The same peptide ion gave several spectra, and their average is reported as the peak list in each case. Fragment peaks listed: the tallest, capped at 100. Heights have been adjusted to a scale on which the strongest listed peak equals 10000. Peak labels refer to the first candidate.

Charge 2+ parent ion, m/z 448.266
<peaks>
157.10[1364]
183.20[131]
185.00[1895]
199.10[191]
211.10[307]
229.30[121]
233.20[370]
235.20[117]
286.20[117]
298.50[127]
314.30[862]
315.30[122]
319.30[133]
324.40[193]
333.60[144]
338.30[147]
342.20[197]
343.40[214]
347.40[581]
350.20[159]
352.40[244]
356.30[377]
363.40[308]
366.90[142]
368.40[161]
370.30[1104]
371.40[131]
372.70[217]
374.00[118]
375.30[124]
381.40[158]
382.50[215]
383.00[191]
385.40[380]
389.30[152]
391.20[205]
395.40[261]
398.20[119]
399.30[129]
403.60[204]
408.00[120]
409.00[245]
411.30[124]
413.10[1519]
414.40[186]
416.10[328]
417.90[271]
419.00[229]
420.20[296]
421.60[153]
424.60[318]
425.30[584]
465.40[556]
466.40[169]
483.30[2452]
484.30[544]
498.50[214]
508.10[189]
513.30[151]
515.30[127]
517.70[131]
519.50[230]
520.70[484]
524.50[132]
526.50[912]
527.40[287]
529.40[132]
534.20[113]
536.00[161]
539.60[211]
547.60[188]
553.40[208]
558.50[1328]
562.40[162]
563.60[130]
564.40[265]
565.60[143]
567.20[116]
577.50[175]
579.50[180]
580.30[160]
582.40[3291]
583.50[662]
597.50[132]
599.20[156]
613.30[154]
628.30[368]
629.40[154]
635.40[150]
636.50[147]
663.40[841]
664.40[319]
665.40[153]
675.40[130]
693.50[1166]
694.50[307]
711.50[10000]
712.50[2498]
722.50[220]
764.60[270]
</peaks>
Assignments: y2 (233.20) | y3 (370.30) | y4 (483.30) | y5 (582.40) | y6 (711.50) | b2 (185.00) | b3 (314.30) | b5 (526.50) | b6 (663.40) | b7 (764.60) | y4-H2O (465.40) | y5-H2O (564.40) | y6-H2O (693.50) | b4-H2O (395.40) | a2 (157.10) | b4 or y7^2 (413.10) | y3 M+1 (371.40) | y4-H2O M+1 (466.40) | y4 M+1 (484.30) | b5 M+1 (527.40) | y5 M+1 (583.50) | b6 M+1 (664.40) | y6-H2O M+1 (694.50) | y6 M+1 (712.50)
What it could be:
* ALEVLHTL (0.99)
Modified residues: none
Share of listed intensity explained: 67%
Backbone bonds with an ion: 6 of 7
Protein match: Fatty acid synthase subunit alpha (fas2, Q10289)
Location: 147-154
Taxon: Schizosaccharomyces pombe
Stretches of unproven order: A1-L2

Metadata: This one is from Schizosaccharomyces pombe. The technique used to fragment the peptides was CID. Fragments were measured at unit resolution, so match them within 0.5 m/z.